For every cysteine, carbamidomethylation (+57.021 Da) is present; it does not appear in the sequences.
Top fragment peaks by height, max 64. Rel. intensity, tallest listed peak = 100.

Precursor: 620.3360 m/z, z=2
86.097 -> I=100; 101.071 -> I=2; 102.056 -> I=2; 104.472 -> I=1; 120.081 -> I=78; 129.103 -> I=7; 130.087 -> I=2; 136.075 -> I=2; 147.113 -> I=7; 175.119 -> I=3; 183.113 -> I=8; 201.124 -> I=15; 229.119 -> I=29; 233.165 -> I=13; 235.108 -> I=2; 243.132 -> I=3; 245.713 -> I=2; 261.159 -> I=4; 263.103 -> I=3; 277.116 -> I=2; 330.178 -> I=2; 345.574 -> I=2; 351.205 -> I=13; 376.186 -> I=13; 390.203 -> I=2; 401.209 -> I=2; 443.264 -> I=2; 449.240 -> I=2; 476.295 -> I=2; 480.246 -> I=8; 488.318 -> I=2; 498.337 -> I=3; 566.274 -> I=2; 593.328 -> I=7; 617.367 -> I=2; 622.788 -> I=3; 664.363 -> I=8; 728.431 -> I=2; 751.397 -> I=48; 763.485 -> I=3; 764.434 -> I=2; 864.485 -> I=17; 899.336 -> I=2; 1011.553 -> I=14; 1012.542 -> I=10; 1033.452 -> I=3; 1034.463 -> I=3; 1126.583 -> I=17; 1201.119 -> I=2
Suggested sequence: IDFLSALEGFK
Assignment confidence: firm, 99%
Close rivals: none
Molecular formula: C59H90N12O17 | Calculated monoisotopic mass: 1238.6547 Da | Mass error: +2.2 ppm | Explained intensity: 85% | Bond coverage: 9 of 10 | Species: Homo sapiens | Residues whose order the peaks leave open: G9-F10
Annotation:
y1: 147.11
y3: 351.21
y4: 480.25
y5: 593.33
y6: 664.36
y7: 751.40
y8: 864.49
y9: 1011.55
y10: 1126.58
b2: 229.12
b3: 376.19
y1-H2O: 129.10
y1-NH3: 130.09
a2: 201.12
internal FL-CO: 233.17
internal DF-CO: 235.11
internal LE: 243.13
internal FL: 261.16
internal DF: 263.10
imm(L/I): 86.10
imm(E): 102.06
imm(F): 120.08

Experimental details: The specimen is from Homo sapiens. Sample conditions: run type: fraction series; strain: MHCC97H; material: cells; health: hepatocellular carcinoma; method: Q Exactive, data-dependent LC-MS/MS; fraction: fraction 17. The peptide ions were fragmented by HCD.